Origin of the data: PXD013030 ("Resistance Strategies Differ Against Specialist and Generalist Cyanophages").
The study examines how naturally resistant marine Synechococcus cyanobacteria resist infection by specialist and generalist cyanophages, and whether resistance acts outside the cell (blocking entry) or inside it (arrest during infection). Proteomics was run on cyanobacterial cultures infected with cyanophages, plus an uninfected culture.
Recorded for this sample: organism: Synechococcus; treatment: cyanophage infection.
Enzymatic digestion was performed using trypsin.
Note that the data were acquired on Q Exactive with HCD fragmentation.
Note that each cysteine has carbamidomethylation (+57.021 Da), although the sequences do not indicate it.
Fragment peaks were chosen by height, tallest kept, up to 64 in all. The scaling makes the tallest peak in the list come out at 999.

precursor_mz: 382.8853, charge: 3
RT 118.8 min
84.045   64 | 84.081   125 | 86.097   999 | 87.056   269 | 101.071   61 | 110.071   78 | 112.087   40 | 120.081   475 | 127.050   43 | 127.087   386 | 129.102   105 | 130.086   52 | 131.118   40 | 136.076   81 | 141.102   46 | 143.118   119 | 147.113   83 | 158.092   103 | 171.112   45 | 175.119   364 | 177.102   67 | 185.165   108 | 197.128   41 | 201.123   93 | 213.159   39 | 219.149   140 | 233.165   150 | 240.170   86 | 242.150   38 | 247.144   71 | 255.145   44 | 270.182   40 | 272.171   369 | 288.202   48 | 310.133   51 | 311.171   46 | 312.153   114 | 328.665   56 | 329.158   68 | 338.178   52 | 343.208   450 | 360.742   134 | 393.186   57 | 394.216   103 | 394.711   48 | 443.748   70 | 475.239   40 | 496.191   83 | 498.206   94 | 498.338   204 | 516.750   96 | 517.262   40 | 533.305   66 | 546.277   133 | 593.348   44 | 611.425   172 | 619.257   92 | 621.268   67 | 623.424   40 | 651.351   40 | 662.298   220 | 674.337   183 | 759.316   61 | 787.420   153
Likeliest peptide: LFVLQAHYR
Confidence: 0.99
Monoisotopic mass: 1145.6346 Da | Precursor error: -0.4 ppm | Matched intensity: 40% | Order not fixed by the main ion series: L1-F2
Peak assignments:
175.12: y(1)
338.18: y(2)
475.24: y(3)
546.28: y(4)
674.34: y(5)
787.42: y(6)
394.22: y(6)^2+
443.75: y(7)^2+
158.09: y(1)-NH3
329.16: y(5)-NH3^2+
233.17: a(2)
84.05: imm Q-NH3
86.10: imm L/I
101.07: imm Q
110.07: imm H
112.09: imm R-NH3
120.08: imm F
136.08: imm Y